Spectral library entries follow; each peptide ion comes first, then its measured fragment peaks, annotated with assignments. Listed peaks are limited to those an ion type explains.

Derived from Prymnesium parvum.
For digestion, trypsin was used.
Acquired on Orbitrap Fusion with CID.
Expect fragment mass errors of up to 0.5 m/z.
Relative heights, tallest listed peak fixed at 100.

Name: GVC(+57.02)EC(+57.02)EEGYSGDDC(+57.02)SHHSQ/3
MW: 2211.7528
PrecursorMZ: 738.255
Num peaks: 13
317.25 15 b(3)
428.17 4 b(4)-18
521.57 11 y(9)(2+)
565.11 6 y(10)(2+)
646.69 5 y(11)(2+)
675.35 7 y(12)(2+)
680.49 33 y(17)-18(3+)
686.27 69 y(17)(3+)
755.32 8 y(6)
804.08 15 y(14)(2+)
884.38 35 y(15)(2+)
948.78 45 y(16)(2+)
1028.79 100 y(17)(2+)
Estimated confidence: 0.99